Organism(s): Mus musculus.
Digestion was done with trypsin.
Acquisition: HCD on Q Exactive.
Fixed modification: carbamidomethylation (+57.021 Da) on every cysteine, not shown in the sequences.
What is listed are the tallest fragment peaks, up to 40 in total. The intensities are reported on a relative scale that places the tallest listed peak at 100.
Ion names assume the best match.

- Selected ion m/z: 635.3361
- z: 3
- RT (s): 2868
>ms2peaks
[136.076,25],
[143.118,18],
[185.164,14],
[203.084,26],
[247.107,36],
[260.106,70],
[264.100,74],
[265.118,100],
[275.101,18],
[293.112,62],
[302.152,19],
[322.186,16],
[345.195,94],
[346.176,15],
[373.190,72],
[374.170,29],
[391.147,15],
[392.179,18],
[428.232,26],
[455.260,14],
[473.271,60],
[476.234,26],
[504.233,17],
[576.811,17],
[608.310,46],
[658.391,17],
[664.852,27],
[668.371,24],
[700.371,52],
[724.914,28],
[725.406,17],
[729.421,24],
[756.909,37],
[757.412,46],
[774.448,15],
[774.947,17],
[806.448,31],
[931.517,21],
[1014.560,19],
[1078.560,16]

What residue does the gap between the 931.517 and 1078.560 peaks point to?
The spacing comes out at 147.043. That corresponds to methionine (M) with oxidation, residue mass 147.035.

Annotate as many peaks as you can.
473.27: y4, 658.39: y6, 729.42: y7, 931.52: y9, 1078.56: y10, 608.31: y11²⁺, 664.85: y12²⁺, 700.37: y13²⁺, 756.91: y14²⁺, 806.45: y15²⁺, 293.11: b2, 392.18: b3, 455.26: y4-H2O, 1014.56: y10-CH4SO, 668.37: y13-CH4SO²⁺, 724.91: y14-CH4SO²⁺, 774.45: y15-CH4SO²⁺, 275.10: b2-H2O, 374.17: b3-H2O, 265.12: a2, 322.19: ALH internal, 136.08: immonium Y, 757.41: y14²⁺ M+1, 774.95: y15-CH4SO²⁺ M+1

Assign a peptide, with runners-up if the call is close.
EYVIALHM[Oxidation]TTAGKPTQK (99%)

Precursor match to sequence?
A theoretical m/z of 635.3364 puts the error at -0.5 ppm.

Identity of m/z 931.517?
Assignment for m/z 931.517: y9, i.e. the last 9 residues (TTAGKPTQK), charge 1+.

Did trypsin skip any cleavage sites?
There are none.